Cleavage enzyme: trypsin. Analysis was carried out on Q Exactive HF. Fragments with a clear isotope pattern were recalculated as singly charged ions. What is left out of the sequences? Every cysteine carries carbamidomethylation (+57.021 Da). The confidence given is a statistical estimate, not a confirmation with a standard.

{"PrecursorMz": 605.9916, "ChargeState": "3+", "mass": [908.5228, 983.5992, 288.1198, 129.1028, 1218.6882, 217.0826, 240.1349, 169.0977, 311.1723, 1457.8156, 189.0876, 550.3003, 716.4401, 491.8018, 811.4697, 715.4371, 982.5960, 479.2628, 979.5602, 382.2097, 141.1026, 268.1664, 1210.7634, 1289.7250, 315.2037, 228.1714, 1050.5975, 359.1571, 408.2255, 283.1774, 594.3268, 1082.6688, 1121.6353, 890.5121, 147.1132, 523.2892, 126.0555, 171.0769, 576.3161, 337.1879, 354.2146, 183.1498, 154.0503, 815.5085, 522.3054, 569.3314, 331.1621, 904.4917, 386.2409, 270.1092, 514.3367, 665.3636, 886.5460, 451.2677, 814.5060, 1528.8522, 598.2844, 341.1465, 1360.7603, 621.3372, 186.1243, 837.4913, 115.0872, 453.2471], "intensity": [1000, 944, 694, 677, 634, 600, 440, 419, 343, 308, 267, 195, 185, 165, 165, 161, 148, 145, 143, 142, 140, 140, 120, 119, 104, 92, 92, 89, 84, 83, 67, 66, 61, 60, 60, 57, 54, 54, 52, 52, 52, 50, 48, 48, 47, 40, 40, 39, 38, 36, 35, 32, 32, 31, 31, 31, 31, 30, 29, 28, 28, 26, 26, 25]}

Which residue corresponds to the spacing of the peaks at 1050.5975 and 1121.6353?
Observed 71.0378, residue mass 71.0371, matched to alanine (A).

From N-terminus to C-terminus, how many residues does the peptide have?
20 residues long.

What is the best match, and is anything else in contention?
* SEAAPAAPAAAPPAEKAPAK (secure)

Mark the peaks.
{"908.5228": "y9", "288.1198": "b3", "129.1028": "y1-H2O", "1218.6882": "y13", "217.0826": "b2", "240.1349": "internal AAP", "169.0977": "internal AP", "311.1723": "internal AAPA", "1457.8156": "y16", "189.0876": "a2", "811.4697": "y8", "479.2628": "internal PAAPAA", "979.5602": "y10", "141.1026": "internal AP-CO", "1289.7250": "y14", "315.2037": "y3", "1050.5975": "y11", "359.1571": "b4", "408.2255": "internal PAAPA", "594.3268": "internal PPAEKA", "1121.6353": "y12", "890.5121": "y9-H2O", "147.1132": "y1", "523.2892": "internal PPAEK", "337.1879": "internal PAAP", "331.1621": "a4", "386.2409": "y4", "270.1092": "b3-H2O", "514.3367": "y5", "1528.8522": "y17", "598.2844": "b7", "341.1465": "b4-H2O", "1360.7603": "y15"}